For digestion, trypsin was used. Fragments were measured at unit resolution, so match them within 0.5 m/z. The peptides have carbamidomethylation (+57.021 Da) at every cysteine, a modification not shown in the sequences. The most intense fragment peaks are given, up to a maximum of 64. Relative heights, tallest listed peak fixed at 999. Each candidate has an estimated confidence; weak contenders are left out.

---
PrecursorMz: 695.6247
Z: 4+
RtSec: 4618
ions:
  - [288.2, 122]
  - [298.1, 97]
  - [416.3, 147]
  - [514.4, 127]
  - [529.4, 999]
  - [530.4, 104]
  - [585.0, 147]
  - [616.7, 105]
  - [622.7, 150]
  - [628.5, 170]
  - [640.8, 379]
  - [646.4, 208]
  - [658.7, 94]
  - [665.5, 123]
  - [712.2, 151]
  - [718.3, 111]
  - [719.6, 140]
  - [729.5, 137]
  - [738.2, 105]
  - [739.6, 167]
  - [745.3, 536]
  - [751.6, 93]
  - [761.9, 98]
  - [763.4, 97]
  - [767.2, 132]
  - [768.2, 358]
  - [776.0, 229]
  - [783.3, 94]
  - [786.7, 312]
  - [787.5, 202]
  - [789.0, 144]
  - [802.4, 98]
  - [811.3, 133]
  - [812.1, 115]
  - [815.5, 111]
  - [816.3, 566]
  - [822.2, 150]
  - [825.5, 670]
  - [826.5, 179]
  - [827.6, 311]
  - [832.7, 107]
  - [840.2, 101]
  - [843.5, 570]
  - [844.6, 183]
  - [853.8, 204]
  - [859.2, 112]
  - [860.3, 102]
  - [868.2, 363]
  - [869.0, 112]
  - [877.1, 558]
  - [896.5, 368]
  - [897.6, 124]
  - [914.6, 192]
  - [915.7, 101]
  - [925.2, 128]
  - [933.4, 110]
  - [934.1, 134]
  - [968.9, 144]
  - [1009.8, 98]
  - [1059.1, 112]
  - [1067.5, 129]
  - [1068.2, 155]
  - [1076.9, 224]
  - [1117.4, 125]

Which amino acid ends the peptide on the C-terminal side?
R, arginine.

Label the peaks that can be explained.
[(288.2, "y2"), (416.3, "y3"), (529.4, "y4"), (628.5, "y5"), (729.5, "y6"), (843.5, "y8"), (914.6, "y9"), (514.4, "y10++"), (786.7, "y15++"), (763.4, "b14++"), (827.6, "b15++"), (877.1, "b16++"), (968.9, "b18++"), (1076.9, "b21++"), (825.5, "y8-H2O"), (530.4, "y4 iso1"), (844.6, "y8 iso1"), (915.7, "y9 iso1")]

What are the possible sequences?
DSLSFSNTNNKGLFQVLAGGTVLQLR [very strong, 99%]

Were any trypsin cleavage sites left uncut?
The peptide has 1, after K11.